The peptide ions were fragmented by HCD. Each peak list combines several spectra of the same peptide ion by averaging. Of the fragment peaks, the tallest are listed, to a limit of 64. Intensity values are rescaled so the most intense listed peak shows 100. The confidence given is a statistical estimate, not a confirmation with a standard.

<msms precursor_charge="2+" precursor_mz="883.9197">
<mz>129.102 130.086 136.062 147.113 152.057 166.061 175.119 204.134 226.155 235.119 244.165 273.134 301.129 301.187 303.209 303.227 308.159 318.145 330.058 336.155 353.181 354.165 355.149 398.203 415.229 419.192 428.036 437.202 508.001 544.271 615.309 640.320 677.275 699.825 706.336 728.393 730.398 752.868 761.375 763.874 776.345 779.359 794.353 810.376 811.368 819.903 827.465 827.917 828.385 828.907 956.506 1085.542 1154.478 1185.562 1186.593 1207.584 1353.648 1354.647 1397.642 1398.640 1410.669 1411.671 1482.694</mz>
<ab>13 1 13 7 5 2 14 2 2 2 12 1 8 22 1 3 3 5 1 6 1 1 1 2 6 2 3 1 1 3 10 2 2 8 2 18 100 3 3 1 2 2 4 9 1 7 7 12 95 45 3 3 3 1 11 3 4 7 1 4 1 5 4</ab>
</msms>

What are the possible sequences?
S(+79.97)REKTEEVIAENPGK
ID confidence: 0.98
Could also be: none close

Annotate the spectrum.
mz,ion
129.102,y_1-H2O
130.086,y_1-NH3
147.113,y_1
204.134,y_2
301.187,y_3
398.203,y_4-NH3
415.229,y_4
544.271,y_5
615.309,y_6
728.393,y_7
827.465,y_8
956.506,y_9
1085.542,y_10
1186.593,y_11